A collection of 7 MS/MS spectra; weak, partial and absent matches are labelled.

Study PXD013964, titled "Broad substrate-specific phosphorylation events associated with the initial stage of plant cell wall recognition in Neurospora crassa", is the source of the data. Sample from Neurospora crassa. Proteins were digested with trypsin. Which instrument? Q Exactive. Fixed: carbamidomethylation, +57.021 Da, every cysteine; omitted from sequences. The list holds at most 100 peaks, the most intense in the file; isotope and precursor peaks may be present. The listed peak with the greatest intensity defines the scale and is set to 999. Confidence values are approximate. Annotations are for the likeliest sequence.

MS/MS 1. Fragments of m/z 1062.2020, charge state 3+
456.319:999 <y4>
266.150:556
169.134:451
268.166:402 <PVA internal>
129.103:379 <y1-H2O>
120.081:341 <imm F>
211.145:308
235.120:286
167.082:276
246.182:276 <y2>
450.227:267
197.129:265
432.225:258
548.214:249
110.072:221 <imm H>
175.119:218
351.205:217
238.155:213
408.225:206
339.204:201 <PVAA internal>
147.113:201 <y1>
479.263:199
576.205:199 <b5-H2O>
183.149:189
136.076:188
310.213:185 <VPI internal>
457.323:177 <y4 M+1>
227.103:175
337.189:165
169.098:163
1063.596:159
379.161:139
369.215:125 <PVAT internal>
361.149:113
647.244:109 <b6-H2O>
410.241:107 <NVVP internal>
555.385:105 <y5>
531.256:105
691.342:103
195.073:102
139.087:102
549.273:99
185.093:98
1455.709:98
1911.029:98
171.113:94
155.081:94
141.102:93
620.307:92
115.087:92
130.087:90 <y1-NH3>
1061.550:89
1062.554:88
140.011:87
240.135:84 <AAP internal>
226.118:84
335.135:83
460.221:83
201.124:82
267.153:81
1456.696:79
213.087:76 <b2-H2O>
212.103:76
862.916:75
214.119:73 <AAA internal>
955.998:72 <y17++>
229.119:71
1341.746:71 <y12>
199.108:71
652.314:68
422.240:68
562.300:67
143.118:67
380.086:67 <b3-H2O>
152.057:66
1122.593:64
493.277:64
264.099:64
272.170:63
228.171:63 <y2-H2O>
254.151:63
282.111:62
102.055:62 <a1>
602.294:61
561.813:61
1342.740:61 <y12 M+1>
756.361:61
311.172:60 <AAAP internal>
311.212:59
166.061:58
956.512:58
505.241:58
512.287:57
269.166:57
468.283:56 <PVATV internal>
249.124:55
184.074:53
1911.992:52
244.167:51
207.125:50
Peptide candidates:
- ETS(+79.97)PVAAAPVATVPHTFSPDDFVNVVPIVK - toss-up, 50%
- ET(+79.97)SPVAAAPVATVPHTFSPDDFVNVVPIVK - long shot, 10%
- something else - toss-up, 40%

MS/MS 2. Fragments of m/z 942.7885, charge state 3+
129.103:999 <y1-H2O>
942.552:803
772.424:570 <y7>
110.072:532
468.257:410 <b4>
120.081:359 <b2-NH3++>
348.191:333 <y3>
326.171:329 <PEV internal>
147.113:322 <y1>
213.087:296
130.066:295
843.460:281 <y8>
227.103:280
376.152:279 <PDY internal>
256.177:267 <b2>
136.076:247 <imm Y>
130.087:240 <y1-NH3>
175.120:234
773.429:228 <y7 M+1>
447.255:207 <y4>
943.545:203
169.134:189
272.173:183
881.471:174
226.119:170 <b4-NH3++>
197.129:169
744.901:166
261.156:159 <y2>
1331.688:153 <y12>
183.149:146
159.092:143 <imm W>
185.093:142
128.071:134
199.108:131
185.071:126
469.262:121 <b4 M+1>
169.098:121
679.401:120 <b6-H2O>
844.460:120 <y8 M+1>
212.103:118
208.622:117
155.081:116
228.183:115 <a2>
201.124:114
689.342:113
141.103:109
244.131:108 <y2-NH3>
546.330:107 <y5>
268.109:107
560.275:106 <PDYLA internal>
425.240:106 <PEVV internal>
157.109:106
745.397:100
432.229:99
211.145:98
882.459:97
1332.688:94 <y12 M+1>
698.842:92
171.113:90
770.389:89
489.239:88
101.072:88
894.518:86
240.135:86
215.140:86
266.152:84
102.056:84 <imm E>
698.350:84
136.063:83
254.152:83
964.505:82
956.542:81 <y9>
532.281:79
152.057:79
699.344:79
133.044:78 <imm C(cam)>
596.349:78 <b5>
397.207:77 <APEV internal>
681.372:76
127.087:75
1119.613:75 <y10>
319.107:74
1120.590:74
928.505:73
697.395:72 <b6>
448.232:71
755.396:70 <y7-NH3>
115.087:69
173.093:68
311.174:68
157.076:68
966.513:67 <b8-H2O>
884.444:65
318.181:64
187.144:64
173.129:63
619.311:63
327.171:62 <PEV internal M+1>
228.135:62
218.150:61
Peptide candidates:
- RVPDKTWTLCGT(+79.97)PDYLAPEVVSNK - likely, 80%
- RVPDKTWT(+79.97)LCGTPDYLAPEVVSNK - long shot, 20%
Organism: Neurospora crassa

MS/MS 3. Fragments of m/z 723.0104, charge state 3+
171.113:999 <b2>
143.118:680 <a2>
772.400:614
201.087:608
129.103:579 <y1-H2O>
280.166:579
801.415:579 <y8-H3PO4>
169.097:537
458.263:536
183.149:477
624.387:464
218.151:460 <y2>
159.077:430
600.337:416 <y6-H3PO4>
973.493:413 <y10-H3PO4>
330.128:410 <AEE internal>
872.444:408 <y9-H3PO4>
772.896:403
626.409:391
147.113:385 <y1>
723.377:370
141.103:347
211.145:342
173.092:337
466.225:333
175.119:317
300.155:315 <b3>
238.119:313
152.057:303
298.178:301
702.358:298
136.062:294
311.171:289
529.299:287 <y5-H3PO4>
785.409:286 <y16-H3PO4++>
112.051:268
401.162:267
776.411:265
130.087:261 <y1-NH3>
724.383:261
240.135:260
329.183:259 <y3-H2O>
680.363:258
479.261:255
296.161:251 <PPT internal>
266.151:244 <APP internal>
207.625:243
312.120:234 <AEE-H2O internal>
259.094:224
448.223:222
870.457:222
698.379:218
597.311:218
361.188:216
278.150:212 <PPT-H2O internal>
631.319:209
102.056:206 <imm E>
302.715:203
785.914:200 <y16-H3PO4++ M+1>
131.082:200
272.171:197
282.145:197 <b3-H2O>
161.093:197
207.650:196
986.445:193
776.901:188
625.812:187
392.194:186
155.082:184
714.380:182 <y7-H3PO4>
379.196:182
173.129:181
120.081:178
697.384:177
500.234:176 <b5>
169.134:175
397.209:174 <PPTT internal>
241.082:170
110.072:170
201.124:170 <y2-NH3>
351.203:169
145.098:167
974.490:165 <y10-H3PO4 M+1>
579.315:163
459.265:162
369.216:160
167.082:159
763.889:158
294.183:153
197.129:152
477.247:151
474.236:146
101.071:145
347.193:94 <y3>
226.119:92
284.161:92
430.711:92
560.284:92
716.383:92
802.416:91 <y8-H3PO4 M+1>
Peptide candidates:
- VAEEAPPTTSLTASNAS(+79.97)LEAK - near certain, 99%
Theoretical neutral mass: 2166.0093 Da
Mass error: +0.0 ppm
Explained intensity: 34%
Organism: Neurospora crassa

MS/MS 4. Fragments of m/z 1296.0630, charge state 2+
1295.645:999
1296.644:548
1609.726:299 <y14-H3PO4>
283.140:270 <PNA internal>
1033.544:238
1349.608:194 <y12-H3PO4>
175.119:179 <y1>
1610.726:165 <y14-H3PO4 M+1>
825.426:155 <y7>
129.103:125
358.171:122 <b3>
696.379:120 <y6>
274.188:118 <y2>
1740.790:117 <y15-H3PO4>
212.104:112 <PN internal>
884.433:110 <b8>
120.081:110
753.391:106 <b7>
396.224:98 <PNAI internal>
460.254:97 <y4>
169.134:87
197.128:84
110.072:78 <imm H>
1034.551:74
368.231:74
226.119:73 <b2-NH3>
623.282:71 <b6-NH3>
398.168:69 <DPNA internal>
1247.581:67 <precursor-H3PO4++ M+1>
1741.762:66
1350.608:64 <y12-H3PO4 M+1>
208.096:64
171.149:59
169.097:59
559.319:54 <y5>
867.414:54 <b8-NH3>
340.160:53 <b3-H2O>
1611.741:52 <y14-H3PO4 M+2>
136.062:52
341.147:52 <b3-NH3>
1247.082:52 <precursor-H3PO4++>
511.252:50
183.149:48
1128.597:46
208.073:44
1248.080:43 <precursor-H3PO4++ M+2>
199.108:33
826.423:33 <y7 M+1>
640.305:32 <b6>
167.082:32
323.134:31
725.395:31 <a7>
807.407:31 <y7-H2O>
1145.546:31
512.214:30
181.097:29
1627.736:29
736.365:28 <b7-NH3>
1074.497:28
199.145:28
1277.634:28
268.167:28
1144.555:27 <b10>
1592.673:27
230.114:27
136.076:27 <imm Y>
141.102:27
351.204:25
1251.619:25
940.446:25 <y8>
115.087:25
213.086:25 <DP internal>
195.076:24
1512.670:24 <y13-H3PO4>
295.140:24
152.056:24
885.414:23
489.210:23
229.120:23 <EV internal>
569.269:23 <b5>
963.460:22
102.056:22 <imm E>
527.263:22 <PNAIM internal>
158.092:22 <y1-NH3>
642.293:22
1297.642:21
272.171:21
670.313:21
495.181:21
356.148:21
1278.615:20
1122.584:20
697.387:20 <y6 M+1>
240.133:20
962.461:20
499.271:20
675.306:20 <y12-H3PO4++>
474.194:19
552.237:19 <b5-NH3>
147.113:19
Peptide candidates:
- KNDPNAIMPYPES(+79.97)NDEHVGEVR - near certain, 99%
Theoretical neutral mass: 2590.1159 Da
Mass error: -1.7 ppm
Explained intensity: 48%
Organism: Neurospora crassa

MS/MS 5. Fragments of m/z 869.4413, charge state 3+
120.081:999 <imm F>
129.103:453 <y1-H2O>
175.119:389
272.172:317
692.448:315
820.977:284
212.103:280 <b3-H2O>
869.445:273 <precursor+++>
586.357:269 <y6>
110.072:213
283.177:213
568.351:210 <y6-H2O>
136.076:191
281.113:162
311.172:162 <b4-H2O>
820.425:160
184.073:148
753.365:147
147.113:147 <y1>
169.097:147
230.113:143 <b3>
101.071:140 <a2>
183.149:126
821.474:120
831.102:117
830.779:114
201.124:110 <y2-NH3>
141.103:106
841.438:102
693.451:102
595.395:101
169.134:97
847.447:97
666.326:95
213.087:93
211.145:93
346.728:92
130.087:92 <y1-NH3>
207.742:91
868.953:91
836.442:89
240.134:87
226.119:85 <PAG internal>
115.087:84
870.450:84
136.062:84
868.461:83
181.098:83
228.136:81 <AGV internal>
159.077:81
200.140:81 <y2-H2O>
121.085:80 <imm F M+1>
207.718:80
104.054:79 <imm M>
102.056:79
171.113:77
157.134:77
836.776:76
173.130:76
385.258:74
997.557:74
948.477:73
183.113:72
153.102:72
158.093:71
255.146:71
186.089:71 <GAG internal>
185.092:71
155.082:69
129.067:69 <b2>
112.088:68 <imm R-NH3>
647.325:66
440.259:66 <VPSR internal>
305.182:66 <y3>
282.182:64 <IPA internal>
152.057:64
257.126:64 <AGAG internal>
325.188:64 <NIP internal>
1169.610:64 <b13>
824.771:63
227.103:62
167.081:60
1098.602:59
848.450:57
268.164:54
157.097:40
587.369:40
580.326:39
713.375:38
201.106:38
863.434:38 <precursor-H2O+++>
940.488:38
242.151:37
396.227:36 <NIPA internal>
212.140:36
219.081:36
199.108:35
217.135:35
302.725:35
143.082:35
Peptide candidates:
- AGTVPSRFPAGAGVNS(+79.97)MLNIPALSAK - very likely, 90%
Theoretical neutral mass: 2605.3088 Da
Mass error: -2.6 ppm
Explained intensity: 38%
Organism: Neurospora crassa

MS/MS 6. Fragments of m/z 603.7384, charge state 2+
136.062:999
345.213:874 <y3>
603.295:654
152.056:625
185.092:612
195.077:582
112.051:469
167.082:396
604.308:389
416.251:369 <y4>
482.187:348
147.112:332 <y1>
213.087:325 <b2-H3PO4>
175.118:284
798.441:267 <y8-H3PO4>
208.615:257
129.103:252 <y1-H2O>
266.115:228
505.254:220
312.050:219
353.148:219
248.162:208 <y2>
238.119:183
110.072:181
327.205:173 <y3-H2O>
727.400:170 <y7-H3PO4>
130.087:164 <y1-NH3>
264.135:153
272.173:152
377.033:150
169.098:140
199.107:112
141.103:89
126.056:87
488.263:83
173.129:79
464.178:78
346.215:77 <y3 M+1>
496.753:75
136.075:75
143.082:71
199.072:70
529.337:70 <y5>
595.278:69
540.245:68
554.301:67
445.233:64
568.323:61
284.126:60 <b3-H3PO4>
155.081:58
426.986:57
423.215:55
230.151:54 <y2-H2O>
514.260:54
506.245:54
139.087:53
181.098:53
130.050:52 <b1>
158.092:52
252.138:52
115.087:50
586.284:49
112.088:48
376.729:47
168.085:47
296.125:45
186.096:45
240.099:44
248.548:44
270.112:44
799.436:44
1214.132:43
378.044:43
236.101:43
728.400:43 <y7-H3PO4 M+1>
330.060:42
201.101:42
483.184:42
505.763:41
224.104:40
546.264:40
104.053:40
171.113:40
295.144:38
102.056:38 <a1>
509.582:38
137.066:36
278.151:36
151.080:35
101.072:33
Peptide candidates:
- (+42.01)-ST(+79.97)AS(+79.97)EIAPTK - likely, 65%
- (+42.01)-S(+79.97)TAS(+79.97)EIAPTK - long shot, 35%
Organism: Neurospora crassa

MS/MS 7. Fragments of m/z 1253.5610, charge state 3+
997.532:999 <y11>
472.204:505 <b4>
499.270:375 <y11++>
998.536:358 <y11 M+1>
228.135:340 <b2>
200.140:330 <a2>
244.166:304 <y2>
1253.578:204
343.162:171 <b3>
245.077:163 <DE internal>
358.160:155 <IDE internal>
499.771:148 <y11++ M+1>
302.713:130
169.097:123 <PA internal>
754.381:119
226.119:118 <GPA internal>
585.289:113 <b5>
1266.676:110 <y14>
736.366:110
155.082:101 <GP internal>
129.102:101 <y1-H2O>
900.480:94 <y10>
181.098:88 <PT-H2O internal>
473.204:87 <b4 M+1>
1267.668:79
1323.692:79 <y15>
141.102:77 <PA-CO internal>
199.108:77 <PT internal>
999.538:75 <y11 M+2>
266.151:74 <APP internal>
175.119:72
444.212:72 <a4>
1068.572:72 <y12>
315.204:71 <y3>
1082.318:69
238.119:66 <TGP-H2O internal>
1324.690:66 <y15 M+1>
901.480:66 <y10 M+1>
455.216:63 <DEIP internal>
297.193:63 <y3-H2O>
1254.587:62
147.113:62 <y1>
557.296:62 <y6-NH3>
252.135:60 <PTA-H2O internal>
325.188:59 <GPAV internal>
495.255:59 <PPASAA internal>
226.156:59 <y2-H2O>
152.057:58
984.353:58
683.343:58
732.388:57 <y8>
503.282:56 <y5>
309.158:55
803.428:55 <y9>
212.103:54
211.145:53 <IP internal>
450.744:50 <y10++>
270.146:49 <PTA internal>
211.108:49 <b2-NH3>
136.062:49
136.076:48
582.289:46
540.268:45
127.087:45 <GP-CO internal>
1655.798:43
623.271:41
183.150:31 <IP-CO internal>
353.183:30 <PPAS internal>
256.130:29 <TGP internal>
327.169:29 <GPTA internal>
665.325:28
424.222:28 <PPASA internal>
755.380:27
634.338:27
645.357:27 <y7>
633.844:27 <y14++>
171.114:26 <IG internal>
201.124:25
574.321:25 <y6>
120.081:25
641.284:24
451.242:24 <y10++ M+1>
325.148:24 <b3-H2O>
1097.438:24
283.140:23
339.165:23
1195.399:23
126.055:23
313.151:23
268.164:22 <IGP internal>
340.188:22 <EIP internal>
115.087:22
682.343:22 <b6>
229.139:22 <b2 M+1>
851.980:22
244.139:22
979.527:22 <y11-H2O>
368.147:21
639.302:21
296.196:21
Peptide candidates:
- NIDEIPLEDSDDDDIGPAVGSS(+79.97)TGPTAPPASAASTAPK - toss-up, 40%
- NIDEIPLEDSDDDDIGPAVGS(+79.97)STGPTAPPASAASTAPK - long shot, 25%
- NIDEIPLEDSDDDDIGPAVGSST(+79.97)GPTAPPASAASTAPK - long shot, 20%
- NIDEIPLEDS(+79.97)DDDDIGPAVGSSTGPTAPPASAASTAPK - long shot, 10%
Organism: Neurospora crassa